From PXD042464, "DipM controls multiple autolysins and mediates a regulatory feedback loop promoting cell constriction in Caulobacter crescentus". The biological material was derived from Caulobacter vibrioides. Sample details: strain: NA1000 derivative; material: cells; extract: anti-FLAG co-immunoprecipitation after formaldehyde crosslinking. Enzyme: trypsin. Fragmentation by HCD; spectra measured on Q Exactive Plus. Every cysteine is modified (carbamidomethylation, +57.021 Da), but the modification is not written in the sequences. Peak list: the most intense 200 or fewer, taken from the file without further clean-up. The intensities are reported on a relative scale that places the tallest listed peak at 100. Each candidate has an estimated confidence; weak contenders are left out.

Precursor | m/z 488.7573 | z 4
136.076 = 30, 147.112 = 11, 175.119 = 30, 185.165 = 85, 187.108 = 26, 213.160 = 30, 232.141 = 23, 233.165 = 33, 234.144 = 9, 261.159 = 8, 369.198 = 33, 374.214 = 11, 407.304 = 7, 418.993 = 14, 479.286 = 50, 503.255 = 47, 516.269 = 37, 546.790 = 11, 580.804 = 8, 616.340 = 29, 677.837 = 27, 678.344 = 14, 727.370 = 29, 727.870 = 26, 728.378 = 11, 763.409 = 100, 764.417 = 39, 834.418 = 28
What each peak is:
136.076 immonium Y
175.119 y_1
232.141 y_2
369.198 y_3
516.269 y_4
546.790 y_9++
580.804 b_11++
677.837 y_11++
678.344 y_11++ 13C
727.370 y_12++
727.870 y_12++ 13C
728.378 y_12++ 13C2
834.418 y_14++
Candidate: GVKDVVFDRGSYIFHGR - 99%
Mods: none
Precursor mass error: -3.2 ppm
Intensity explained: 38%
Protein match: Large ribosomal subunit protein uL18 (rplR, B8H4F0)
Protein positions: 85-101
Protein's organism: Caulobacter vibrioides
Stretches of unproven order: G1-K3, D4-V5, F7-D8, R9-S11, Y12-I13